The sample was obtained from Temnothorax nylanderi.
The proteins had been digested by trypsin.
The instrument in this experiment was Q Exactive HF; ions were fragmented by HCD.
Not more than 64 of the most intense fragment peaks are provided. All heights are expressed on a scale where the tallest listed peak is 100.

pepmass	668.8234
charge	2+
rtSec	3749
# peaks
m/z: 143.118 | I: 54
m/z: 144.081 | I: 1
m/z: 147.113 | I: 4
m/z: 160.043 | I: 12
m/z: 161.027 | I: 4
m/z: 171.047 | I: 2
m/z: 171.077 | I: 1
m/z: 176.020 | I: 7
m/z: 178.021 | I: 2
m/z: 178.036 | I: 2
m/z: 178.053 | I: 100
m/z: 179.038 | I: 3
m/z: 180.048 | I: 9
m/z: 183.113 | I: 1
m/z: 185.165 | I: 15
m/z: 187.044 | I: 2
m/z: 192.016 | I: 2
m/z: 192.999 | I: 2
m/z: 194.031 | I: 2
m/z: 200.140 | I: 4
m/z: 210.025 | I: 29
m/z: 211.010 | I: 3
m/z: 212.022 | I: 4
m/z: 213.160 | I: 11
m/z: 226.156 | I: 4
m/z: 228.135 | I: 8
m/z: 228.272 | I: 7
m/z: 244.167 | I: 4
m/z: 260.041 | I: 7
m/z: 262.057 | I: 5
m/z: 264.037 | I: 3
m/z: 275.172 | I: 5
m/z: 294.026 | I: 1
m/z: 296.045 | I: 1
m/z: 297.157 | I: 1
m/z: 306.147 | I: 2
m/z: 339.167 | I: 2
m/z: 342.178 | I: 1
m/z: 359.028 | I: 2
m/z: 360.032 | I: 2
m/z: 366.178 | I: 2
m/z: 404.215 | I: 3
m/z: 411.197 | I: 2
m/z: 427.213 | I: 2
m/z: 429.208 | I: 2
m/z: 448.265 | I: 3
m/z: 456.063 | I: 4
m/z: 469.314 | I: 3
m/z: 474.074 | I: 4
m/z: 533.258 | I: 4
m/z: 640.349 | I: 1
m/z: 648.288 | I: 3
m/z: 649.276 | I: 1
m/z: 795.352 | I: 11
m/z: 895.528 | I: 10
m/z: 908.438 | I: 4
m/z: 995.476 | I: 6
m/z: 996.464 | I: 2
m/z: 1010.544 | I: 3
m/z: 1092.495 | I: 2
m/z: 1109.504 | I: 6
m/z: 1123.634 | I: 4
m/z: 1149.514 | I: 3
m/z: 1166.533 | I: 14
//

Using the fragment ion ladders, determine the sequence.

With a charge of 2+, the precursor at m/z 668.8234 amounts to 1335.632 Da as a neutral molecule.

From a start of water plus a proton (19.018), the y ions read from the C-terminal end:
y1 147.113: +128.095 = K
y ion 275.172: +128.059 = a gap that may be Q, or A + G (this step gives no order)
y ion 404.215: +129.043 = E
y ion 533.258: +129.043 = E
y ion 648.288: +115.030 = D
y ion 795.352: +147.064 = F
y ion 908.438: +113.086 = L/I
y ion 995.476: +87.038 = S
y ion 1109.504: +114.028 = N
y ion 1166.533: +57.029 = G
Delta mass, final y ion to intact peptide (MH+): 170.11 = L/I with the terminal +57.02

b series, read from the N-terminus, starting from a proton (1.007):
b2 228.135: +227.128 = a gap that may be A + R, or L/I + N, or Q + V (this step gives no order)
b3 342.178: +114.043 = N
b4 429.208: +87.030 = S

Putting the steps together: [Carbamidomethyl]-LGNSLFDEE<128.059>K. This is not a full sequence. L is written for L/I.

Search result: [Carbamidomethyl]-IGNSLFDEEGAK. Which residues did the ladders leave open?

128.059 = GA (calculated 128.059)
Peptide mass: 1335.631 Da (calculated).

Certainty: good
Labelled peaks:
ion	m/z
y1	147.113
y3	275.172
y4	404.215
y5	533.258
y6	648.288
y7	795.352
y8	908.438
y9	995.476
y10	1109.504
y11	1166.533
b2	228.135
b3	342.178
b4	429.208
y10-NH3	1092.495
y11-NH3	1149.514
b4-H2O	411.197
a1	143.118
a2	200.140